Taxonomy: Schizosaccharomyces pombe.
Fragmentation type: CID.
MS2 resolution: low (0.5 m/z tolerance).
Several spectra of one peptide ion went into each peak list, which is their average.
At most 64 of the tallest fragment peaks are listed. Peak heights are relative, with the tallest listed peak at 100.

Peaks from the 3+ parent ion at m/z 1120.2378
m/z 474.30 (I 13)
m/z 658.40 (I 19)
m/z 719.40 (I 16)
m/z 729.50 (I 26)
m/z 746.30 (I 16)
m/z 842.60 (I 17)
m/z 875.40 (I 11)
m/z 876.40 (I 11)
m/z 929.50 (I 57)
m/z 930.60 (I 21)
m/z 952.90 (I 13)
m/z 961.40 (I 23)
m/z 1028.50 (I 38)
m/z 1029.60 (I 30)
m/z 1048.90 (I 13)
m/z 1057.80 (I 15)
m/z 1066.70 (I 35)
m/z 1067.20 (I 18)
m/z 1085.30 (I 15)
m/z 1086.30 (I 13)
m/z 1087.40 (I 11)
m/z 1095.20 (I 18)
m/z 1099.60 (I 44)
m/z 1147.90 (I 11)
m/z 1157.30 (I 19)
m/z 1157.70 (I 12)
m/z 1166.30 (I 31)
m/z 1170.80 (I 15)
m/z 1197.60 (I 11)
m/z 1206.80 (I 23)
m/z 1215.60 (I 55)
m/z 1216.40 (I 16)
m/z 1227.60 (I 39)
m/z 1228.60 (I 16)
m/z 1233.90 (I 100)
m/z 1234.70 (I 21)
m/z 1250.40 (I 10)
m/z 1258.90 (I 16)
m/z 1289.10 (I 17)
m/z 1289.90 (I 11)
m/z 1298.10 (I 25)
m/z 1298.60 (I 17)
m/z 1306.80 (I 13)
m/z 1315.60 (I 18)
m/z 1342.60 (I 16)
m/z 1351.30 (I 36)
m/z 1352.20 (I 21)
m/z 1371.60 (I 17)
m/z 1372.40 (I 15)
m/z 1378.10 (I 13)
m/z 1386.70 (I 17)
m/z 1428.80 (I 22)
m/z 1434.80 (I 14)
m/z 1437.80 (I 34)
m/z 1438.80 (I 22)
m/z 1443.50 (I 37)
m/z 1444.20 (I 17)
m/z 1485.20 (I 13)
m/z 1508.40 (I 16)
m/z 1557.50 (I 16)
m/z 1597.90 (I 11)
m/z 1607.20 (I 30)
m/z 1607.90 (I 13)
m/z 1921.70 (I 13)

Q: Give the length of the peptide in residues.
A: A total of 33 residues.

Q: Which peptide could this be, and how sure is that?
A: EIM(ox)LNFEPGTHGSTYGGNPLGAAVSIAALEVVK - very high

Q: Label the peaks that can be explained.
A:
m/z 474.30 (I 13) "y4"
m/z 658.40 (I 19) "y6"
m/z 719.40 (I 16) "y15^2"
m/z 729.50 (I 26) "y7"
m/z 746.30 (I 16) "b6-H2O"
m/z 842.60 (I 17) "y8"
m/z 875.40 (I 11) "b7-H2O"
m/z 876.40 (I 11) "?"
m/z 929.50 (I 57) "y9"
m/z 930.60 (I 21) "y9 isotope"
m/z 952.90 (I 13) "?"
m/z 961.40 (I 23) "b18^2"
m/z 1028.50 (I 38) "y10"
m/z 1029.60 (I 30) "y10 isotope"
m/z 1048.90 (I 13) "?"
m/z 1057.80 (I 15) "?"
m/z 1066.70 (I 35) "b20^2"
m/z 1067.20 (I 18) "?"
m/z 1085.30 (I 15) "?"
m/z 1086.30 (I 13) "?"
m/z 1087.40 (I 11) "?"
m/z 1095.20 (I 18) "b21^2"
m/z 1099.60 (I 44) "y11"
m/z 1147.90 (I 11) "?"
m/z 1157.30 (I 19) "?"
m/z 1157.70 (I 12) "?"
m/z 1166.30 (I 31) "b23^2"
m/z 1170.80 (I 15) "y12"
m/z 1197.60 (I 11) "?"
m/z 1206.80 (I 23) "?"
m/z 1215.60 (I 55) "b24^2"
m/z 1216.40 (I 16) "?"
m/z 1227.60 (I 39) "y13"
m/z 1228.60 (I 16) "y13 isotope"
m/z 1233.90 (I 100) "y26^2"
m/z 1234.70 (I 21) "?"
m/z 1250.40 (I 10) "?"
m/z 1258.90 (I 16) "b25^2"
m/z 1289.10 (I 17) "y27-H2O^2"
m/z 1289.90 (I 11) "?"
m/z 1298.10 (I 25) "y27^2"
m/z 1298.60 (I 17) "?"
m/z 1306.80 (I 13) "b26-H2O^2"
m/z 1315.60 (I 18) "b26^2"
m/z 1342.60 (I 16) "b12"
m/z 1351.30 (I 36) "b27^2"
m/z 1352.20 (I 21) "?"
m/z 1371.60 (I 17) "y28^2"
m/z 1372.40 (I 15) "?"
m/z 1378.10 (I 13) "b28-NH3^2 or b28-H2O^2"
m/z 1386.70 (I 17) "b28^2"
m/z 1428.80 (I 22) "y29^2"
m/z 1434.80 (I 14) "?"
m/z 1437.80 (I 34) "y15"
m/z 1438.80 (I 22) "y15 isotope"
m/z 1443.50 (I 37) "b29^2"
m/z 1444.20 (I 17) "?"
m/z 1485.20 (I 13) "y30^2"
m/z 1508.40 (I 16) "?"
m/z 1557.50 (I 16) "b31^2"
m/z 1597.90 (I 11) "b32-H2O^2"
m/z 1607.20 (I 30) "b32^2"
m/z 1607.90 (I 13) "?"
m/z 1921.70 (I 13) "b18"

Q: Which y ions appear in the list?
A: y4, y6, y7, y8, y9, y10, y11, y12, y13, y15, y26, y27, y28, y29 and y30.